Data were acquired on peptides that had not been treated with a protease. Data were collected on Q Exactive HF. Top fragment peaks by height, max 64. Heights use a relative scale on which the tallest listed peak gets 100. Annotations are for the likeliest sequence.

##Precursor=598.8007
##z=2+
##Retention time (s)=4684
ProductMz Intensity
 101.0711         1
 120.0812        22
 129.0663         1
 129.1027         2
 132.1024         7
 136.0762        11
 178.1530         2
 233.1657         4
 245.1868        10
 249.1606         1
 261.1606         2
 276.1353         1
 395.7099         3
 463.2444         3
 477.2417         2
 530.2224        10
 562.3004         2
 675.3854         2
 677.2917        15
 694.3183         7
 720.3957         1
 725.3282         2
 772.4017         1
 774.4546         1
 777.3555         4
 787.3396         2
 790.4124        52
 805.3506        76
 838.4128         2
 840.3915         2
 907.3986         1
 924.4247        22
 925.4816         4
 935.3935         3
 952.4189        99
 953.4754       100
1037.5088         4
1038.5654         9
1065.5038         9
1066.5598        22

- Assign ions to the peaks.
  Q immonium: 101.0711
F immonium: 120.0812
y(1)+: 132.1024
internal FI-CO: 233.1657
y(2)+: 245.1868
internal FI: 261.1606
internal FQ: 276.1353
b(4)+: 530.2224
b(5)+: 677.2917
a(6)+: 777.3555
b(6)-H2O+: 787.3396
b(6)+: 805.3506
a(7)+: 924.4247
b(7)-NH3+: 935.3935
b(7)+: 952.4189
a(8)+: 1037.5088
b(8)+: 1065.5038

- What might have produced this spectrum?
  * REEDFQFIL, 99%
Likely also present: IRYELDYIL, charge 2, m/z 599.33; its peaks: b(4)+ 562.3004, b(5)+ 675.3854, b(6)+ 790.4124, b(7)+ 953.4754, b(8)+ 1066.5598